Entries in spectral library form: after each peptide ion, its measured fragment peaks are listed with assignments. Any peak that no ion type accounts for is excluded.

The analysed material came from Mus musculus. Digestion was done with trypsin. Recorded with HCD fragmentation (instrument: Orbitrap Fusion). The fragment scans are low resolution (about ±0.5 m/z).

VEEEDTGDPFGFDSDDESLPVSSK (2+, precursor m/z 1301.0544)
129.11 <14> y1-H2O
147.10 <11> y1
201.15 <17> a2
229.15 <12> b2
321.17 <18> y3
358.10 <10> b3
487.18 <22> b4
488.16 <9> b4 isotope
517.30 <100> y5
518.32 <16> y5 isotope
630.34 <12> y6
685.34 <9> b6-H2O
760.34 <10> b7
854.87 <23> y16-H2O²⁺
875.33 <23> b8
961.48 <10> y9
1278.60 <21> y12
1292.35 <24> precursor-H2O²⁺
1425.66 <5> y13
1482.68 <7> y14
1726.71 <5> y16
1727.56 <2> y16 isotope
Probability correct: 99%

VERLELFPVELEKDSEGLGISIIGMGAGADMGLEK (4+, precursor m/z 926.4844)
129.06 <6> y1-H2O
147.11 <7> y1
201.16 <6> a2
258.17 <11> y2-H2O
276.18 <11> y2
314.31 <4> b5²⁺
371.28 <5> y3-H2O
389.24 <8> y3
446.27 <16> y4
447.19 <5> y4 isotope
492.94 <8> b8²⁺
542.41 <7> b9²⁺
577.38 <22> y5
578.39 <6> y5 isotope
607.12 <9> b10²⁺
625.43 <8> y13²⁺
627.47 <9> b5
692.33 <16> y6
740.50 <17> b6
763.50 <20> y7
781.47 <32> b21³⁺
820.45 <61> y8
821.42 <26> y8 isotope
887.56 <72> b7
888.55 <38> b7 isotope
891.44 <23> y9
948.51 <76> y10
949.53 <36> y10 isotope
957.78 <16> b16²⁺
986.23 <35> b17²⁺
1042.79 <45> b18²⁺
1071.39 <76> b19²⁺
1079.52 <24> y11
1080.50 <18> y11 isotope
1136.51 <78> y12
1137.56 <49> y12 isotope
1162.38 <100> b21-H2O²⁺
1171.33 <48> b21²⁺
1227.96 <36> b22²⁺
1249.59 <26> y13
1250.56 <18> y13 isotope
1313.05 <19> b24²⁺
1325.75 <8> b11
1326.76 <7> b11 isotope
1449.85 <2> y15
1454.85 <8> b12
1455.78 <5> b12 isotope
Probability correct: 99%

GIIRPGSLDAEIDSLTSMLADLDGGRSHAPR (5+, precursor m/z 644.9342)
143.11 <35> a2
171.12 <10> b2
175.13 <5> y1
298.13 <9> b6²⁺
341.33 <3> b7²⁺
398.05 <3> b8²⁺
419.40 <43> y8²⁺
440.40 <13> b4
455.55 <10> b9²⁺
476.84 <13> y9²⁺
490.99 <16> b10²⁺
533.53 <38> y10²⁺
555.48 <13> b11²⁺
591.00 <38> y11²⁺
626.53 <84> y12²⁺
681.49 <16> b7
683.06 <80> y13²⁺
748.62 <41> y14²⁺
792.15 <71> y15²⁺
794.44 <12> b8
842.69 <100> y16²⁺
898.87 <9> y17²⁺
909.59 <30> b9
910.54 <16> b9 isotope
942.73 <24> y18²⁺
980.56 <14> b10
991.20 <10> y19-H2O²⁺
1000.29 <36> y19²⁺
1056.73 <8> y20²⁺
1081.65 <4> a11
1109.62 <31> b11
1110.63 <18> b11 isotope
1222.63 <2> b12
1223.70 <1> b12 isotope
1337.67 <1> b13
1338.76 <1> b13 isotope
Probability correct: 99%

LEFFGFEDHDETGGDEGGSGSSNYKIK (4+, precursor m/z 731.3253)
120.24 <23> imm. F
129.12 <43> y1-H2O
147.08 <26> y1
215.12 <100> a2
243.12 <77> b2
388.30 <23> y3
390.19 <18> b3
492.45 <20> y9²⁺
549.41 <31> y11²⁺
796.37 <87> y23³⁺
839.64 <45> y7
845.39 <62> y24³⁺
894.32 <90> y25³⁺
1040.61 <20> y10
1097.60 <32> y11
1098.60 <23> y11 isotope
1104.44 <9> b9-H2O
1193.77 <43> y23²⁺
1226.68 <9> y12
1267.41 <19> y24²⁺
1341.70 <4> y13
Probability correct: 99%

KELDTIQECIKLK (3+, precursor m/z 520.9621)
129.14 <83> y1-H2O
147.15 <21> y1
242.22 <49> y2-H2O
258.18 <20> b2
260.26 <17> y2
358.30 <15> y6-H2O²⁺
371.24 <21> b3
388.33 <23> y3
486.33 <25> b4
569.38 <52> b5-H2O
587.34 <100> b5 or b10²⁺
604.46 <38> y5
605.47 <15> y5 isotope
682.45 <23> b6-H2O
700.43 <44> b6
715.42 <22> y6-H2O
733.45 <65> y6
734.43 <30> y6 isotope
861.55 <46> y7
862.51 <26> y7 isotope
974.62 <4> y8
1060.55 <3> b9
1061.49 <2> b9 isotope
1075.69 <1> y9
1173.59 <3> b10
1174.58 <2> b10 isotope
1190.59 <3> y10
1191.73 <1> y10 isotope
Probability correct: 99%